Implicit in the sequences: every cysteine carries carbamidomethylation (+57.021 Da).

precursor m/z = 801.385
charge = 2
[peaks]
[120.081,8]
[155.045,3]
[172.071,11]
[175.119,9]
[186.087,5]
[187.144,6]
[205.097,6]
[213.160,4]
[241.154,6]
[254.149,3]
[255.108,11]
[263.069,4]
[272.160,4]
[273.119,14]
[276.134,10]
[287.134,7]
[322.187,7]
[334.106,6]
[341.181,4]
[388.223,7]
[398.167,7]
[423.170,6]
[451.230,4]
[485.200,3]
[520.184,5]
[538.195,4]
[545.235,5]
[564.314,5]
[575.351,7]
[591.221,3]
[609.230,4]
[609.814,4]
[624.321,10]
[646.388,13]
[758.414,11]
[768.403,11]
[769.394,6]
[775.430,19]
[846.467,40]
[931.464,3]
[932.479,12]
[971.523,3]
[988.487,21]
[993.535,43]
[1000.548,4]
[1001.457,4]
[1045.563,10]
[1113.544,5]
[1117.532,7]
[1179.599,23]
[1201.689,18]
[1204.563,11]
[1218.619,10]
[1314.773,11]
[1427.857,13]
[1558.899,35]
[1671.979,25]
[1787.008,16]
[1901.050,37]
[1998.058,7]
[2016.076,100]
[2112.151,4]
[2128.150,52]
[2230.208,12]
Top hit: FGAM(ox)DAFAEASSIIR, secure, 99%
Mods: oxidation on M4; Backbone bonds with an ion: 10 of 14; Observed mass: 1600.755 Da
Marked peaks: imm F = 120.081 | y1 = 175.119 | b2 = 205.097 | b3 = 276.134 | int(AM(ox)D) = 334.106 | y7 2+ = 388.223 | b4 = 423.170 | b5-H2O = 520.184 | b5 = 538.195 | b6-CH4SO = 545.235 | y5 = 575.351 | b6-H2O = 591.221 | b6 = 609.230 | y6 = 646.388 | y7 = 775.430 | y8 = 846.467 | y9 = 993.535 | y11 = 1179.599

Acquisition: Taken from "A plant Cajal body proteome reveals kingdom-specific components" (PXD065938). Organism: Nicotiana benthamiana. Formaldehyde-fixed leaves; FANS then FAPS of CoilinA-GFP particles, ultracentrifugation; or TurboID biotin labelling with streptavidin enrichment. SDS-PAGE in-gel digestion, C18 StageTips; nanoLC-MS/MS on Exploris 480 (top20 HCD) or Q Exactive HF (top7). Sample details: material: leaf nuclear fractions and isolated Cajal bodies; extract: fluorescence-activated sorted nuclei and particles, crosslink reversed; method: label-free, Orbitrap Exploris 480, top20 HCD; pooled peak list. Protease for the digest: trypsin. Peaks come from MaxQuant's processed lists, in which most multiply charged fragments are given as 1+.